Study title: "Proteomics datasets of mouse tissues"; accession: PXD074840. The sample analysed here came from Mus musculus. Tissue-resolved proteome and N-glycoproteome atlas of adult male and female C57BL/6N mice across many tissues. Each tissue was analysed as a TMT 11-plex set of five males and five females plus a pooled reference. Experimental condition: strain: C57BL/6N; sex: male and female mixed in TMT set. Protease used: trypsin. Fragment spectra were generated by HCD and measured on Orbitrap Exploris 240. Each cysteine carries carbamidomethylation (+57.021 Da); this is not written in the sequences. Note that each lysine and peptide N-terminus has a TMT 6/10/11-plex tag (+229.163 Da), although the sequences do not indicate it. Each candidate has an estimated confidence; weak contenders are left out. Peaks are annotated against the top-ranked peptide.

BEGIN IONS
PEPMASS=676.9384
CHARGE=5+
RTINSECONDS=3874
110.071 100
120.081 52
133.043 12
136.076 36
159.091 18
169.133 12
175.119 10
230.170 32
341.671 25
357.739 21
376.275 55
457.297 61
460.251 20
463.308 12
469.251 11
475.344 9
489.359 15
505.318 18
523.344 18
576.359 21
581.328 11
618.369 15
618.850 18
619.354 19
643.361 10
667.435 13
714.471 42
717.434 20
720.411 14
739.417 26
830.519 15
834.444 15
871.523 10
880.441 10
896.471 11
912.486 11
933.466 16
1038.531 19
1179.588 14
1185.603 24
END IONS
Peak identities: 175.119 y1, 460.251 y4, 834.444 y8, 1038.531 y10, 457.297 b2, 667.435 b4, 871.523 b6, 618.850 b9^2, 110.071 immonium H, 120.081 immonium F, 230.170 cleaved tag, 619.354 b9^2+i
Peptide: INPLFGHLDMHSGGQSGPMHGFGFGLPTSR
Confidence: high
Molecular formula: C148[13C]4H227N42[15N]O41S2 | Calculated monoisotopic mass: 3379.6546 Da | Explained intensity: 41% | Bond coverage: 8 of 29 | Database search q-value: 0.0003 | Species: Mus musculus | Neutral mass: 3379.656 Da | Residues whose order the peaks leave open: I1-N2, P3-L4, F5-G6, H7-D9, M10-H20, G21-F22, G23-L26, P27-S29